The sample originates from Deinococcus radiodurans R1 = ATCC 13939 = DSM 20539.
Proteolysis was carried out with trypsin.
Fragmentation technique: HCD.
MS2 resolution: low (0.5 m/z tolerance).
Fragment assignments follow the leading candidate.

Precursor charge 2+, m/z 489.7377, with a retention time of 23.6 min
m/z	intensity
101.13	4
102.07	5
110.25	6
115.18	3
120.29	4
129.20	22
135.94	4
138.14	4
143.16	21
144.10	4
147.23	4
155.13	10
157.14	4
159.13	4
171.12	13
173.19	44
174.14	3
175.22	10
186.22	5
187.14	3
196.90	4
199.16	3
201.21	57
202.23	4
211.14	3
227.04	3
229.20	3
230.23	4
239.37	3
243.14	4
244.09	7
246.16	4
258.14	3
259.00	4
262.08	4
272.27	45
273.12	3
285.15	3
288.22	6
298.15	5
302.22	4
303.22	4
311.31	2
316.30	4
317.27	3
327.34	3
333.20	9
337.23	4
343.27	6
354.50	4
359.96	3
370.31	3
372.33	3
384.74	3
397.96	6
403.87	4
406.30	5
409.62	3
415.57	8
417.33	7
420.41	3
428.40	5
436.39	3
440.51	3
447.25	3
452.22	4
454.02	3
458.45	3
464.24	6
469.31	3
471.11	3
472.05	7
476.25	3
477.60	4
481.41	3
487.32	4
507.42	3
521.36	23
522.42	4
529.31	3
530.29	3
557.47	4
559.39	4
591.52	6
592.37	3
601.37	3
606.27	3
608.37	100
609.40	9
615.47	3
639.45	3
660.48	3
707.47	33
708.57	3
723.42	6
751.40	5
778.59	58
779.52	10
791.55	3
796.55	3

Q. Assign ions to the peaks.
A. 608.37 y6+, 778.59 y8+, 201.21 b2+, 272.27 b3+, 173.19 a2+, 707.47 y7+, 521.36 y5+, 175.22 y1+, 779.52 y8+ 13C, 609.40 y6+ 13C, 333.20 y3+, 464.24 y4+, 343.27 a4+, 316.30 y3-NH3+, 246.16 y2+, 522.42 y5+ 13C, 708.57 y7+ 13C, 229.20 y2-NH3+

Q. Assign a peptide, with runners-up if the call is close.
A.
1. AEAVSGMSAR: 0.99

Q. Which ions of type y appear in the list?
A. y1, y2, y3, y4, y5, y6, y7 and y8.

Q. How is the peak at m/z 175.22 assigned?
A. At m/z 175.22: y1+, corresponding to the last residue (R), charge 1+.

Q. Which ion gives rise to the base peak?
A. The peak at m/z 608.37 is y6+: the last 6 residues (SGMSAR), charge 1+.